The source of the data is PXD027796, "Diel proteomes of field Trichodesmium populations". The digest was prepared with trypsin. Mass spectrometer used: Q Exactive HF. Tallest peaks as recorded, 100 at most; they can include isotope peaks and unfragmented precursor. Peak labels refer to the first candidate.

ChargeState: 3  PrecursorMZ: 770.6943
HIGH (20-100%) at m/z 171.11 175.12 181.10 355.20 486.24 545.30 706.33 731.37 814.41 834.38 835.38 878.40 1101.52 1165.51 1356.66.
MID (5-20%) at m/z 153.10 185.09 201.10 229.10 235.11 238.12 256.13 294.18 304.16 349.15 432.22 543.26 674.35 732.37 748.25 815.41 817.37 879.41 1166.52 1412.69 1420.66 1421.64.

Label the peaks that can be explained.
171.11: internal-AV
175.12: y1
185.09: internal-PS
201.10: a2
229.10: b2
238.12: internal-PSA-18
256.13: internal-PSA
304.16: y2
349.15: internal-GYQ
355.20: internal-PSAV
432.22: y3
486.24: b5
543.26: b6
545.30: y4
674.35: y5
706.33: b7
731.37: y6
732.37: y6 M+1
834.38: b8
835.38: b8 M+1
878.40: y7
879.41: y7 M+1
1101.52: y10-64
1165.51: y10
1166.52: y10 M+1

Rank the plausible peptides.
MPSAVGYQPTLGTEM[+15.9949]GELQER
Conf.: confident, 99%

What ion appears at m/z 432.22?
m/z 432.22 = y3; the last 3 residues (QER), charge 1+.

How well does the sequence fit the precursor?
The theoretical value, m/z 770.6962, yields a relative error of -2.5 ppm.

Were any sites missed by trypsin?
None were missed.

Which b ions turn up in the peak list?
b2, b5, b6, b7 and b8.